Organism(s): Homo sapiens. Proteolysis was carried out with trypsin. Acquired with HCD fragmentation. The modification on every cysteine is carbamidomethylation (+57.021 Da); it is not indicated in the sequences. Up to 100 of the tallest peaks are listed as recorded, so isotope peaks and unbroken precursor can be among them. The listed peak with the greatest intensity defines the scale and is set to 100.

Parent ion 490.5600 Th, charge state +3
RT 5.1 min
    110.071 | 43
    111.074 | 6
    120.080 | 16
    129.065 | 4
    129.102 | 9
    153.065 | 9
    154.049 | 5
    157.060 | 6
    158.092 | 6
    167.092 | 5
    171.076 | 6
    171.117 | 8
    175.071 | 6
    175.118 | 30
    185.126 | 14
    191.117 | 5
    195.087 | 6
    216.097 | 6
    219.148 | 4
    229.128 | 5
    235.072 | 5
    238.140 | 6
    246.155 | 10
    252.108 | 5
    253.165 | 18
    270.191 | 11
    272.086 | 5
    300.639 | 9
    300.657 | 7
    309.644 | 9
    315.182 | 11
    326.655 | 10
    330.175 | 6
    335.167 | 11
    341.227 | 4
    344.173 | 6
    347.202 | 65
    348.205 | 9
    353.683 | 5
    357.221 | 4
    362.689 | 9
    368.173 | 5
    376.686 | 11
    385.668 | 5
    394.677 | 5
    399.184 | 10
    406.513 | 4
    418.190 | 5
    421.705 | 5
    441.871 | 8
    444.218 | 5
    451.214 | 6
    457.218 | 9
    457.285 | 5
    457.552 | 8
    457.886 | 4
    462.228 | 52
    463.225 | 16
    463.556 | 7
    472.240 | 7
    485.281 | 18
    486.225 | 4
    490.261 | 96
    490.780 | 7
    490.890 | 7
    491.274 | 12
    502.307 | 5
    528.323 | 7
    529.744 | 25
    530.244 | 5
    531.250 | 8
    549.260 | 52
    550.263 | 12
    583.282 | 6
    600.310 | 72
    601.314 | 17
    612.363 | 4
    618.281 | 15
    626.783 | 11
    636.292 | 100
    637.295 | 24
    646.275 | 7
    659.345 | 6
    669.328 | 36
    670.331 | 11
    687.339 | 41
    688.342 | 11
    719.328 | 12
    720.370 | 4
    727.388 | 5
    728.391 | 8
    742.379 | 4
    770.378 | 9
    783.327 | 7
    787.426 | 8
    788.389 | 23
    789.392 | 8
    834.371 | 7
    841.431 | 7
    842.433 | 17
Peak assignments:
m/z 157.060: int SS-H2O
m/z 158.092: y1-NH3
m/z 175.071: int SS
m/z 175.118: y1
m/z 216.097: int SQ
m/z 229.128: y2-NH3
m/z 235.072: int SM[Oxidation]
m/z 246.155: y2
m/z 253.165: b2-NH3
m/z 270.191: b2
m/z 300.657: b5^2
m/z 309.644: y6-H2O^2
m/z 330.175: y3-NH3
m/z 335.167: b6-H2O^2
m/z 344.173: b6^2
m/z 347.202: y3
m/z 348.205: y3 M+1
m/z 357.221: b3
m/z 444.218: y4-H2O
m/z 457.285: a4
m/z 462.228: y4
m/z 485.281: b4
m/z 531.250: y5-H2O
m/z 549.260: y5
m/z 550.263: y5 M+1
m/z 583.282: b5-NH3
m/z 600.310: b5
m/z 601.314: b5 M+1
m/z 618.281: y6-H2O
m/z 636.292: y6
m/z 637.295: y6 M+1
m/z 659.345: a6
m/z 669.328: b6-H2O
m/z 670.331: b6-H2O M+1
m/z 687.339: b6
m/z 688.342: b6 M+1
m/z 719.328: y7-CH4SO
m/z 770.378: b7-CH4SO
m/z 783.327: y7
m/z 834.371: b7
Rank 1: LRSQDSM[Oxidation]SSDTAR (very strong, 99%)
Modified residues: oxidation on M7; Calculated monoisotopic mass: 1468.6576 Da; Error: +0.4 ppm; Intensity explained: 56%; Bonds covered: 11 of 12; Protein match: DNA replication licensing factor MCM3 (MCM3, P25205); Protein positions: 597-609; Species: Homo sapiens; Precursor neutral mass: 1468.658 Da; Order not fixed by the main ion series: L1-R2